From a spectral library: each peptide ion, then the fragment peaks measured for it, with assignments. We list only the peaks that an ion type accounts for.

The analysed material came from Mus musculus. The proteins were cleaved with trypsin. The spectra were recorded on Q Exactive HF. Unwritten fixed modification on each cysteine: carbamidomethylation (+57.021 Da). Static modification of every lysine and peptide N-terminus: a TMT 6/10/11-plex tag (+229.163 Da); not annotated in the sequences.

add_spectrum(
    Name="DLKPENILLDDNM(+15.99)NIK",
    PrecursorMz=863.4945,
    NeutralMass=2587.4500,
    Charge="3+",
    peaks={227.103: (3.6, "int PE"), 230.170: (86.6, "tag ion"), 341.146: (7.4, "int PEN"), 345.197: (25.3, "b1"), 376.276: (64.0, "y1"), 408.273: (17.5, "b3^2"), 430.286: (5.3, "a2"), 454.230: (4.1, "int PENI"), 456.800: (3.4, "b4^2"), 458.281: (11.5, "b2"), 471.349: (5.0, "y2-H2O"), 489.360: (19.4, "y2"), 521.321: (19.4, "b5^2"), 569.831: (3.9, "b6-NH3^2"), 578.343: (100.0, "b6^2"), 586.378: (6.7, "y3-NH3"), 603.404: (21.5, "y3"), 634.885: (53.9, "b7^2"), 686.442: (10.0, "y4-CH4SO"), 691.427: (33.5, "b8^2"), 747.970: (7.1, "b9^2"), 787.545: (5.8, "a3"), 800.485: (15.5, "y5-CH4SO"), 805.484: (12.0, "b10^2"), 815.541: (24.6, "b3"), 915.511: (12.9, "y6-CH4SO"), 920.018: (3.7, "b12^2"), 1030.538: (16.2, "y7-CH4SO"), 1143.622: (13.3, "y8-CH4SO"), 1155.678: (10.1, "b6"), 1256.707: (7.6, "y9-CH4SO"), 1268.761: (5.5, "b7")}
)
Est. probability: 0.99

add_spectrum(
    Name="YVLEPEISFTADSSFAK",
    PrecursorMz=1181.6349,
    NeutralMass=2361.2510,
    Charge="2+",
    peaks={102.055: (2.4, "imm. E"), 120.081: (6.9, "imm. F"), 136.076: (2.1, "imm. Y"), 199.108: (4.8, "int EP-CO"), 207.113: (1.7, "int SF-CO"), 209.092: (1.6, "int EP-H2O"), 227.103: (16.6, "int EP"), 230.170: (100.0, "tag ion"), 235.108: (1.7, "int SF"), 340.186: (6.2, "int LEP"), 365.239: (26.3, "a1"), 376.276: (34.9, "y1"), 393.233: (89.9, "b1"), 427.219: (2.8, "int PEIS"), 447.313: (19.1, "y2"), 464.307: (21.4, "a2"), 492.302: (73.2, "b2"), 577.392: (7.7, "a3"), 594.382: (11.3, "y3"), 605.386: (50.7, "b3"), 681.414: (9.8, "y4"), 706.434: (14.2, "a4"), 734.429: (51.4, "b4"), 768.446: (27.6, "y5"), 831.484: (2.4, "b5"), 883.471: (7.1, "y6"), 932.531: (3.2, "a6"), 954.512: (5.9, "y7"), 960.524: (9.3, "b6"), 1045.617: (2.0, "a7"), 1055.557: (6.5, "y8"), 1073.610: (3.8, "b7"), 1142.630: (1.5, "b8-H2O"), 1160.642: (1.8, "b8"), 1202.626: (3.4, "y9"), 1289.659: (6.4, "y10"), 1402.735: (1.9, "y11"), 1628.839: (4.3, "y13"), 1629.840: (5.4, "y13+i")}
)
Est. probability: 0.99

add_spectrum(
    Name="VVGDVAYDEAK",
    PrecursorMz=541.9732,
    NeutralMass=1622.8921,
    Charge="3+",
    peaks={102.055: (4.8, "imm. E"), 136.076: (78.5, "imm. Y"), 207.113: (7.8, "int AY-CO"), 217.082: (4.2, "int DE-CO"), 230.170: (37.3, "tag ion"), 235.108: (2.2, "int AY"), 245.077: (4.8, "int DE"), 251.103: (4.7, "int YD-CO"), 279.098: (8.3, "int YD"), 301.244: (7.5, "a1"), 329.239: (17.0, "b1"), 376.276: (41.0, "y1"), 400.313: (1.7, "a2"), 428.307: (9.4, "b2"), 447.313: (35.2, "y2"), 485.328: (4.7, "b3"), 558.346: (5.8, "y3-H2O"), 576.356: (17.1, "y3"), 600.356: (100.0, "b4"), 671.430: (6.3, "a5"), 673.372: (1.6, "y4-H2O"), 691.383: (17.9, "y4"), 699.425: (33.7, "b5"), 742.467: (2.8, "a6"), 770.462: (20.6, "b6"), 854.445: (3.6, "y5")}
)
Est. probability: 0.99